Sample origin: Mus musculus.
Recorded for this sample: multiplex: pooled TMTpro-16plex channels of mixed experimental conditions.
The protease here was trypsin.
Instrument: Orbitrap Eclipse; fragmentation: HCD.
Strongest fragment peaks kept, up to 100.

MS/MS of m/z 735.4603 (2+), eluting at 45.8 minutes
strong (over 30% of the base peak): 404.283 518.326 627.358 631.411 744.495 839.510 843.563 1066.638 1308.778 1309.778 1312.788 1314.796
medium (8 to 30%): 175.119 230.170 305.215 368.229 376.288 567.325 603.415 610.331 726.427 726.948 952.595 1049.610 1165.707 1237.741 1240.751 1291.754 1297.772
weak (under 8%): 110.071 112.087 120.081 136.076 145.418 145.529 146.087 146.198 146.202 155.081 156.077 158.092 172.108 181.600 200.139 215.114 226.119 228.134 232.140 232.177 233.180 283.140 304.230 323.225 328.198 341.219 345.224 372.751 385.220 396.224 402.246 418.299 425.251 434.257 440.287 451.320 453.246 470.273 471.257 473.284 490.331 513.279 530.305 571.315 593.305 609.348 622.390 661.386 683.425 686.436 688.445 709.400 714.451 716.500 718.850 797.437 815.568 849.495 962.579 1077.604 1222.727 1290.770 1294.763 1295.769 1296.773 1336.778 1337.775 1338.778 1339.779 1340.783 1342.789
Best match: [TMTpro]-VNILVPGAGLGR
P(correct): 0.99
Elemental formula: C60[13C]7H117N17[15N]2O17; Calculated monoisotopic mass: 1468.9050 Da; Error: +0.7 ppm; Organism: Mus musculus
Ions assigned: immonium R-NH3 112.087, PG internal 155.081, y1-NH3 158.092, y1 175.119, NI-CO internal 200.139, y2-NH3 215.114, PGA internal 226.119, NI internal 228.134, y2 232.140, PGAG internal 283.140, whole tag 305.215, y3-NH3 328.198, NIL internal 341.219, y3 345.224, a1 376.288, y4-NH3 385.220, PGAGL internal 396.224, y4 402.246, b1 404.283, NILV internal 440.287, PGAGLG internal 453.246, y5 473.284, a2 490.331, y6-NH3 513.279, b2 518.326, y6 530.305, a3 603.415, y7-NH3 610.331, y7 627.358, b3 631.411, y8-NH3 709.400, a4 716.500, y8 726.427, parent-NH3 2+ 726.948, b4 744.495, a5 815.568, y9 839.510, b5 843.563, y10 952.595, y11-NH3 1049.610, y11 1066.638